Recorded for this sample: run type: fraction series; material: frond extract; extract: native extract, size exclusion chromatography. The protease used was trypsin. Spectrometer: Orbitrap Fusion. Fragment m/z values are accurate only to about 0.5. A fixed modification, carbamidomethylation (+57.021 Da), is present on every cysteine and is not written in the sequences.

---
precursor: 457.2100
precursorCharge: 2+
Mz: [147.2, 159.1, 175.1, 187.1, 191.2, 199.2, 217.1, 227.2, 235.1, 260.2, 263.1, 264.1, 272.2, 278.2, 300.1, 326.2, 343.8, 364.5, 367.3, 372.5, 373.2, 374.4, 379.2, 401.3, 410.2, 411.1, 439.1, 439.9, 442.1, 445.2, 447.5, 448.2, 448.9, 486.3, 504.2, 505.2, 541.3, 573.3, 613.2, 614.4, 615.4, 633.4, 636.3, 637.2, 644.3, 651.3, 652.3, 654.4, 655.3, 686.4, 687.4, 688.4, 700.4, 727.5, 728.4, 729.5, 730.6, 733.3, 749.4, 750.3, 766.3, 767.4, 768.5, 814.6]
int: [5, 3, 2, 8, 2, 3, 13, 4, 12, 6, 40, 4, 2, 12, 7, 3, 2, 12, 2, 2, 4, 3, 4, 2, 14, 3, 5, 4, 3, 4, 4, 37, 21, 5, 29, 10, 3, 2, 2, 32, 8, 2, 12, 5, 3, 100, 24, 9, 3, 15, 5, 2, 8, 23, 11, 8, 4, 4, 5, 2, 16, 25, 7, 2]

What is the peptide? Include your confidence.
- FDFPEMK | confident

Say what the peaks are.
y1+: 147.2
a2+: 235.1
y2-H2O+: 260.2
b2+: 263.1
y2+: 278.2
y5++: 326.2
b3+: 410.2
b3+ isotope: 411.1
prec-H2O++: 448.2
y4-H2O+: 486.3
y4+: 504.2
y4+ isotope: 505.2
y5-H2O+: 633.4
b5+: 636.3
b5+ isotope: 637.2
y5+: 651.3
y5+ isotope: 652.3
y6+: 766.3
b6+: 767.4
b6+ isotope: 768.5

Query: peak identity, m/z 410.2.
The signal at m/z 410.2 corresponds to b3+, namely the first 3 residues (FDF), charge 1+.

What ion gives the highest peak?
The m/z 651.3 peak is y5+, meaning the last 5 residues (FPEMK), charge 1+.

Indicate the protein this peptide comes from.
Lactoylglutathione lyase (KP509_01G022700, A0A8T2VIW8), residues 111 to 117.

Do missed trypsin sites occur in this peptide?
Zero.